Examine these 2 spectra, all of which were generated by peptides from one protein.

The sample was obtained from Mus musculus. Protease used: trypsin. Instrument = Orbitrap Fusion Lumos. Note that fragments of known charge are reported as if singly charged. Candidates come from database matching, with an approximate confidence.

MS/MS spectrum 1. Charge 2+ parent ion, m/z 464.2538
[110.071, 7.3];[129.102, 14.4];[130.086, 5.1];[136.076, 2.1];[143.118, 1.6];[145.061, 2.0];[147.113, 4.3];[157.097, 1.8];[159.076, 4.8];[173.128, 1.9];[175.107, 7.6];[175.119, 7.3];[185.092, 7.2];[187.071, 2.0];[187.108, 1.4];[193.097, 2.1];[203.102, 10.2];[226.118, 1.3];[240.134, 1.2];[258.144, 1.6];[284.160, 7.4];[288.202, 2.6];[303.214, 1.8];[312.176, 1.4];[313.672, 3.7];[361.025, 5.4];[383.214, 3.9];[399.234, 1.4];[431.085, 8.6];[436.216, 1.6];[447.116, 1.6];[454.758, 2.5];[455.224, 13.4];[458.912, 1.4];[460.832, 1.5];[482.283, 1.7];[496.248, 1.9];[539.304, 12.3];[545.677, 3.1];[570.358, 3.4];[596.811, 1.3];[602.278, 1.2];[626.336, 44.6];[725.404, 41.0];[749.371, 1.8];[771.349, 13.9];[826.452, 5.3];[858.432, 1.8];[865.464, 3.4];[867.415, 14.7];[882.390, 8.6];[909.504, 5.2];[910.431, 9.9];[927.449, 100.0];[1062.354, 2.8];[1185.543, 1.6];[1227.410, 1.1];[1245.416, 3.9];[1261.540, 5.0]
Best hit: TTVSGVAHR
Probability: 0.99
Annotation:
  110.071 H immonium
  175.107 a2
  175.119 y1
  185.092 b2-H2O
  203.102 b2
  284.160 b3-H2O
  312.176 y2
  313.672 y6(2+)
  383.214 y3
  482.283 y4
  539.304 y5
  626.336 y6
  725.404 y7
  826.452 y8

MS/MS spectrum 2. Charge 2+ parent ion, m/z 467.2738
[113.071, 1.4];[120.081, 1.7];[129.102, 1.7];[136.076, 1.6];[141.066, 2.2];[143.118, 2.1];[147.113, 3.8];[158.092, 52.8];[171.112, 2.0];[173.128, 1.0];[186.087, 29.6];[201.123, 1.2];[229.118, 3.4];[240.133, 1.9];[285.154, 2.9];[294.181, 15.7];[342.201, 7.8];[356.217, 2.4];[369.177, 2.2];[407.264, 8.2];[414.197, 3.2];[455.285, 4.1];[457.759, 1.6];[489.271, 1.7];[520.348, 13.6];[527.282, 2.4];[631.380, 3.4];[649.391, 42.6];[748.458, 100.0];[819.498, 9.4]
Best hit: (cam)-GAVEIIFK
Probability: 0.85
Annotation:
  120.081 F immonium
  129.102 y1-H2O
  143.118 int. AV-CO
  147.113 y1
  158.092 a2
  171.112 int. AV
  186.087 b2
  201.123 int. VE-CO
  229.118 int. VE
  285.154 b3
  294.181 y2
  342.201 int. VEI
  356.217 int. EII
  407.264 y3
  414.197 b4
  455.285 int. VEII
  520.348 y4
  527.282 b5
  631.380 y5-H2O
  649.391 y5
  748.458 y6
  819.498 y7

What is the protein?
Propionyl-CoA carboxylase beta chain, mitochondrial (Pccb, Q99MN9).

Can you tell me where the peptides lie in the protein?
TTVSGVAHR (253-261), GAVEIIFK (469-476).

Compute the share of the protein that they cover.
3%, that is 17 of 541 residues.